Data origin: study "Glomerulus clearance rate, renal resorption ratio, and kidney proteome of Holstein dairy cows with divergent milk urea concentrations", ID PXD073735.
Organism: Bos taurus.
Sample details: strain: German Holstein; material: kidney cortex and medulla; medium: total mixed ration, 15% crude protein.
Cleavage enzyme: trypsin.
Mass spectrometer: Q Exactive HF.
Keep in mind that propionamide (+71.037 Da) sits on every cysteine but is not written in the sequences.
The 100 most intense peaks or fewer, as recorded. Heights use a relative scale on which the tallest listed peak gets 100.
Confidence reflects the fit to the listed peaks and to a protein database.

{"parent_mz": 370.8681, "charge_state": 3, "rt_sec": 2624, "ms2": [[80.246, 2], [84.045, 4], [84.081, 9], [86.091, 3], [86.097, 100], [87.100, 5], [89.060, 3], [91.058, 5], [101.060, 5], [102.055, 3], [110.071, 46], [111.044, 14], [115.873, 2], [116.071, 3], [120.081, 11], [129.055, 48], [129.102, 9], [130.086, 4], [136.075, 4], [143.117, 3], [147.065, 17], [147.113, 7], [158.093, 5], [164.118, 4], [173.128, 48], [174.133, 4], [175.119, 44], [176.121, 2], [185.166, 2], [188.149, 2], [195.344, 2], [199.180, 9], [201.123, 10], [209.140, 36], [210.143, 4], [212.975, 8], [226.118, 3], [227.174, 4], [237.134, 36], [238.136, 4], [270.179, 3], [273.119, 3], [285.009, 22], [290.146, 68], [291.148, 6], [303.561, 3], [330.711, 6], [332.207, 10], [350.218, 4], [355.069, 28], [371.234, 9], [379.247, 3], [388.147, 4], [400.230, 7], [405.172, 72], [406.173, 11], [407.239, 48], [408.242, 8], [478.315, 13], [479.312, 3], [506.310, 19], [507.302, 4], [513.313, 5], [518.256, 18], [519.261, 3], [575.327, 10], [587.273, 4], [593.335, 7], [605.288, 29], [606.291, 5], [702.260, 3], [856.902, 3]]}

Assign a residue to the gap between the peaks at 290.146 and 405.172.
The difference is 115.026, which corresponds to aspartate (D), residue mass 115.027.

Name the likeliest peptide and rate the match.
HVLGVSLDDR
Match probability: 0.99
Not ruled out: none in contention

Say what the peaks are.
  175.119 y1
  290.146 y2
  405.172 y3
  518.256 y4
  605.288 y5
  237.134 b2
  350.218 b3
  407.239 b4
  506.310 b5
  593.335 b6
  158.093 y1-NH3
  273.119 y2-NH3
  388.147 y3-NH3
  587.273 y5-H2O
  332.207 b3-H2O
  575.327 b6-H2O
  209.140 a2
  379.247 a4
  478.315 a5
  173.128 internal SL-CO
  201.123 internal SL
  270.179 internal VLG
  86.097 Imm-L/I
  110.071 Imm-H
  87.100 Imm-L/I 13C
  174.133 internal SL-CO 13C
  176.121 y1 13C
  210.143 a2 13C
  238.136 b2 13C
  291.148 y2 13C
  406.173 y3 13C
  408.242 b4 13C
  519.261 y4 13C
  606.291 y5 13C

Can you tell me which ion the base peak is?
The m/z 86.097 peak is Imm-L/I, meaning the immonium ion of leucine or isoleucine.

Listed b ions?
b2, b3, b4, b5 and b6.